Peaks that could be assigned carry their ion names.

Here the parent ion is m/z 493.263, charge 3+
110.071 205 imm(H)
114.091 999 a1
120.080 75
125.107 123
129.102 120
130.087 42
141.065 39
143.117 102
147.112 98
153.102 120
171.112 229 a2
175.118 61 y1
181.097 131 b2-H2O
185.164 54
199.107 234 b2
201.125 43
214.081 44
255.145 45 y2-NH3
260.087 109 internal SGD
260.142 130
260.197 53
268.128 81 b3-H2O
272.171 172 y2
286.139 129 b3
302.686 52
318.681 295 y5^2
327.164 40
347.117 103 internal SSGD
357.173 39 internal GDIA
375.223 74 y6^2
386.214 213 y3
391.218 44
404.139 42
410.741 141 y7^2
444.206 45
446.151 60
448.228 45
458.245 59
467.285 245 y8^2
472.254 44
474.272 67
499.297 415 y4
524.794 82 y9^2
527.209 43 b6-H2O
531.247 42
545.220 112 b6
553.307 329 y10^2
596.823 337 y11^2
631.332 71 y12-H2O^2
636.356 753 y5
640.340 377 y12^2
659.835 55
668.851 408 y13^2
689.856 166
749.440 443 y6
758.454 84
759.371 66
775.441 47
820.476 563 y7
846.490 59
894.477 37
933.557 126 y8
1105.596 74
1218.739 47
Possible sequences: {"[Acetyl]-VGSSGDIALHINPR": "99%"}
Modifications: acetylation on the N-terminus | Formula: C63H104N20O21 | Monoisotopic mass: 1476.7685 Da | Matched intensity: 77% | Bonds covered: 13 of 13 | Protein match: Galectin-4 (LGALS4, P56470) | Neutral mass: 1476.767 Da | Order taken from the database: none

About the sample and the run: Biological source: Homo sapiens. Proteolysis: trypsin. The peptide ions were fragmented by HCD.